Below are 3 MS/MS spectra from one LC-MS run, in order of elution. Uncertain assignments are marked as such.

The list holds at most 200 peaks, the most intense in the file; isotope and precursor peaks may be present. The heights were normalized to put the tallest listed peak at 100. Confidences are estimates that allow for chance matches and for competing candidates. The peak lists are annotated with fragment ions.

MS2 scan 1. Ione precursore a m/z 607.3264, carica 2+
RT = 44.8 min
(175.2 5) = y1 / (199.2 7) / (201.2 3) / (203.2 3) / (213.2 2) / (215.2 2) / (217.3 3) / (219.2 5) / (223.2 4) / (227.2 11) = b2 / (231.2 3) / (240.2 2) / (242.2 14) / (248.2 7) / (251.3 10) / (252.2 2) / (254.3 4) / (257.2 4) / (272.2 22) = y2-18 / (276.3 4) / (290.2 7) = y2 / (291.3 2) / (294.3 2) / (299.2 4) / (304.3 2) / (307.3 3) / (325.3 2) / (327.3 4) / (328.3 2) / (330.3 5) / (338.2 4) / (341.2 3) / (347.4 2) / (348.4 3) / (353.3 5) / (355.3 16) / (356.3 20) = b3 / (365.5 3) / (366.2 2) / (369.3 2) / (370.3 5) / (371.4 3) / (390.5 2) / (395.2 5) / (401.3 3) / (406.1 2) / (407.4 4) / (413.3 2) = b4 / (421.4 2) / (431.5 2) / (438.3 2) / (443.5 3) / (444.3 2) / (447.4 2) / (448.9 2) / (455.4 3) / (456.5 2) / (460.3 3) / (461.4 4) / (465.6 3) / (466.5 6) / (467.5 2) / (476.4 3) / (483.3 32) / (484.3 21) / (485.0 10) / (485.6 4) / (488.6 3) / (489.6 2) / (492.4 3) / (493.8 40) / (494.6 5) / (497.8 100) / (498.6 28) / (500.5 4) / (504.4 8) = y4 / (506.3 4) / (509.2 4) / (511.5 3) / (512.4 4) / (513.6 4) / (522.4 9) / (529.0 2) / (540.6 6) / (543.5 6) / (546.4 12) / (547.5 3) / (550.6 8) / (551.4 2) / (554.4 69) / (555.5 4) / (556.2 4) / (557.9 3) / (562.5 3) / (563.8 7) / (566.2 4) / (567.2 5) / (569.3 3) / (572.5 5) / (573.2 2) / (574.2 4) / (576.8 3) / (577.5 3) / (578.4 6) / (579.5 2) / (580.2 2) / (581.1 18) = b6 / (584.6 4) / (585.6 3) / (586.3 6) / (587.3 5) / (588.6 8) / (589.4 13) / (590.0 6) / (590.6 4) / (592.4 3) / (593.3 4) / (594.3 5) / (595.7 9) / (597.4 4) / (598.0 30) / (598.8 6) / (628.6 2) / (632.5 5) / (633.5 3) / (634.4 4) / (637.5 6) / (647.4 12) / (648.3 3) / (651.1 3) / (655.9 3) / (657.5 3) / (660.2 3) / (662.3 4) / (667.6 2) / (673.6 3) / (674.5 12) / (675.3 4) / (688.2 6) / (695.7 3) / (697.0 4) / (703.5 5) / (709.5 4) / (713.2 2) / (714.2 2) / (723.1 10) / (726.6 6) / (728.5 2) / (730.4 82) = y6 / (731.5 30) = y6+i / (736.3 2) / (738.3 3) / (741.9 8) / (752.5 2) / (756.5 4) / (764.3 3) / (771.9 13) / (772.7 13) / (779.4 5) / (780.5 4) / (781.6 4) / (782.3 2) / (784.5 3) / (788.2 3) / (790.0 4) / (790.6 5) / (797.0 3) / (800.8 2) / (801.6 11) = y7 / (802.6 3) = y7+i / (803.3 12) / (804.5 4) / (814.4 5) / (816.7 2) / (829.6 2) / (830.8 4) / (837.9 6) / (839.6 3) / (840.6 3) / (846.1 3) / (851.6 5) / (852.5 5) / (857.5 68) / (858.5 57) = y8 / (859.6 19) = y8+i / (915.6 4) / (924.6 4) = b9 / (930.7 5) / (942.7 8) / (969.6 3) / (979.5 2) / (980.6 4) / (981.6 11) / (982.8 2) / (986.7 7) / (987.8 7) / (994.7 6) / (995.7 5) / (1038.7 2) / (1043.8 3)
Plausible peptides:
* ILQ(deam)GAPETLDR (prob. 75%)
* ILQGAPETLDR isolated at M+1 (prob. 15%)

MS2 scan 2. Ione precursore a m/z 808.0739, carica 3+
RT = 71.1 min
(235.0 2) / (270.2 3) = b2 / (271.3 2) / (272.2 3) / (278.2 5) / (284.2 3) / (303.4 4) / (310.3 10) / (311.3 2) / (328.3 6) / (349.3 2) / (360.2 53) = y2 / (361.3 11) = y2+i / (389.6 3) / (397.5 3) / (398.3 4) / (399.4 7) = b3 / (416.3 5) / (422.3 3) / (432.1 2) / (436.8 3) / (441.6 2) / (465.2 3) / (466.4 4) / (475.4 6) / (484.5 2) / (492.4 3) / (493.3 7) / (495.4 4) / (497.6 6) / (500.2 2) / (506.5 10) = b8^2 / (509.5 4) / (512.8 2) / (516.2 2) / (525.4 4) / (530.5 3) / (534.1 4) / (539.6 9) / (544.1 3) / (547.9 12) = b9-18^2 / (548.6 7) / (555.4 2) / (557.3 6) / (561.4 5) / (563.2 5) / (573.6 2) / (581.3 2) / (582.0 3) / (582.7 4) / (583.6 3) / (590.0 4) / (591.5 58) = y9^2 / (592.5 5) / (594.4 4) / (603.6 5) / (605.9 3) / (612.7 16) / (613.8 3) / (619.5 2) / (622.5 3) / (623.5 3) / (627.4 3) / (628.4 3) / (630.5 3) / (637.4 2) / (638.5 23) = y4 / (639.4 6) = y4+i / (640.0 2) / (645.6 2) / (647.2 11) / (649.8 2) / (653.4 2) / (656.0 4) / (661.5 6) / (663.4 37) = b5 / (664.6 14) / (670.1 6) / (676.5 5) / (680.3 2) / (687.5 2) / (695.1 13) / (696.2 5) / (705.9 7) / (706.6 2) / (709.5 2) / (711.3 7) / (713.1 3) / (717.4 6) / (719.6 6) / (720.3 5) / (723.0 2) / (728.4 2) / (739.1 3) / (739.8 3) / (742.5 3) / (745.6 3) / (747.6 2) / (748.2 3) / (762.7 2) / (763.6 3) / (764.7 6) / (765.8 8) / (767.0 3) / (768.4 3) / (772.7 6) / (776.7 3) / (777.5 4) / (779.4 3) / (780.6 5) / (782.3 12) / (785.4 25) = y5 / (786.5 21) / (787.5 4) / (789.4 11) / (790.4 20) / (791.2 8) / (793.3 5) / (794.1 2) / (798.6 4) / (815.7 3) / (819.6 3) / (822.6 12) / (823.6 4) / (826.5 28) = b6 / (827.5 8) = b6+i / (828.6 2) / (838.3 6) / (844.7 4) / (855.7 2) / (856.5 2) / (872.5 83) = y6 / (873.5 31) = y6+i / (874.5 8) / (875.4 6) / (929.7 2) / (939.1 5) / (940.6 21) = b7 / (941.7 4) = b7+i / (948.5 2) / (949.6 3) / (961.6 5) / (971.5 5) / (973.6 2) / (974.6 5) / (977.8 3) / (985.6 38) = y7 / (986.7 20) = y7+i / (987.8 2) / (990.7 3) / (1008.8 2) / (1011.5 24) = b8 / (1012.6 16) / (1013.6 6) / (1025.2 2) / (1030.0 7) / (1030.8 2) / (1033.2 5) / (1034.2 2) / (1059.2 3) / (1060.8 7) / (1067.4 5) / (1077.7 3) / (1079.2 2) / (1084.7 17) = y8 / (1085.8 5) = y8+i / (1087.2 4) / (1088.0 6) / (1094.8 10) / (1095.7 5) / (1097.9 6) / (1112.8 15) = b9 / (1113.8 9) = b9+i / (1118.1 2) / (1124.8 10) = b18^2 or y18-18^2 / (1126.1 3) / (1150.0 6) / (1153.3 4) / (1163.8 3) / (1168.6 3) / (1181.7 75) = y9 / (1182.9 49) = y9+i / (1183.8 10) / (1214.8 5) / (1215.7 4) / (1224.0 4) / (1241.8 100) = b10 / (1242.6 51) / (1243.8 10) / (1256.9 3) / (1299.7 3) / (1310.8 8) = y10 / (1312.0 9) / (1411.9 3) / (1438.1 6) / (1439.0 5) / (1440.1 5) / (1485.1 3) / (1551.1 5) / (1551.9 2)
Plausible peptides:
* RLETYYNATEPVISFYDK(cam)R (prob. 80%)
* RLETYYNATEPVISFYD(cam)KR (prob. 5%)

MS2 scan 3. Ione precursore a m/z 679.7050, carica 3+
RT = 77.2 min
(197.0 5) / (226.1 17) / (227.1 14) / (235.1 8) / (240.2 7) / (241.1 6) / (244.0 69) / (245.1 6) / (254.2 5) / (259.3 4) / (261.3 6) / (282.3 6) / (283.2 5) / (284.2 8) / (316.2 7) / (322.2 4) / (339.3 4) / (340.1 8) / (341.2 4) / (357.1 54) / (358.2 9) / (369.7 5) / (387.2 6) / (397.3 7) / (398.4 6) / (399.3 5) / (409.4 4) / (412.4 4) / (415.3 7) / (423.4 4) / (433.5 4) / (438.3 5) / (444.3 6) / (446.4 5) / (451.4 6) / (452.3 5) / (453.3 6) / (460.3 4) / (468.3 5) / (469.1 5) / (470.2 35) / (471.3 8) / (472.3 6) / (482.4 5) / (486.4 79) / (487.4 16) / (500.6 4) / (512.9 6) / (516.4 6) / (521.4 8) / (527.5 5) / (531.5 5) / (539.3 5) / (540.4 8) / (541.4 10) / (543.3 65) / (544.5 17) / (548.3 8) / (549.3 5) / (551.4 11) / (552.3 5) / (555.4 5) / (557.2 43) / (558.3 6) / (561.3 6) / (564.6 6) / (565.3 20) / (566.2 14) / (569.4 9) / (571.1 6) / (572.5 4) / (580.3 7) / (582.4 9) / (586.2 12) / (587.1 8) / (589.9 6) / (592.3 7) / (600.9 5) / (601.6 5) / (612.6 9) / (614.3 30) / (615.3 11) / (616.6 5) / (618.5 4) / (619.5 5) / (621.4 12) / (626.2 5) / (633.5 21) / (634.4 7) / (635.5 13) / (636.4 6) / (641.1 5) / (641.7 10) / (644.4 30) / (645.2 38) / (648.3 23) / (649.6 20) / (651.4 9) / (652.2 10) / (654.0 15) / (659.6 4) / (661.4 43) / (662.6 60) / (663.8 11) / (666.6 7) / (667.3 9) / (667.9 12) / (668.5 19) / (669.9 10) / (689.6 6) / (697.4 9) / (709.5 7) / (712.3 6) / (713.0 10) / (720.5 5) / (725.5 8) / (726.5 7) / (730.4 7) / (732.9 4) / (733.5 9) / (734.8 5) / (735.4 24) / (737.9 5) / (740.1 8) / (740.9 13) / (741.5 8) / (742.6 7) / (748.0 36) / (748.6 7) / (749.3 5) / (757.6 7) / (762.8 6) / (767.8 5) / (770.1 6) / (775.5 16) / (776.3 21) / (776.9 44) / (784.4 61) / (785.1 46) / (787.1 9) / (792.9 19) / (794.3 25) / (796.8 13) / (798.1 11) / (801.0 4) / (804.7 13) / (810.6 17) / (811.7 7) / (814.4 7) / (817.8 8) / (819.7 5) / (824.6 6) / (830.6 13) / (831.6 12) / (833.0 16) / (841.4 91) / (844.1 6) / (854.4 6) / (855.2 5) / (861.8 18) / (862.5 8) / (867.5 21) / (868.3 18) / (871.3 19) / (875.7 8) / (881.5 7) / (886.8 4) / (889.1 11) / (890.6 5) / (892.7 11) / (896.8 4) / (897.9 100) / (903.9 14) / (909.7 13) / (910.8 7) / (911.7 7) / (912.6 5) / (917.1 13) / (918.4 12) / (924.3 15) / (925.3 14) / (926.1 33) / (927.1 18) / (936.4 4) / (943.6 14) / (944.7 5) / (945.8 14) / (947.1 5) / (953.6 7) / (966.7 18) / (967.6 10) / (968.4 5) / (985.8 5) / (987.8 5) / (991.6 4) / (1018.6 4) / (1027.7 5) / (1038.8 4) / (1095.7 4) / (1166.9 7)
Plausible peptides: unidentified

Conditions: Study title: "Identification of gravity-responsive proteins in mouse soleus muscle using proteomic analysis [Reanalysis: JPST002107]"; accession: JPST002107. Organism: Mus musculus. Protease used: trypsin. Mass spectrometer LTQ Orbitrap Elite, fragmentation CID. MS2 resolution: low (0.5 m/z tolerance).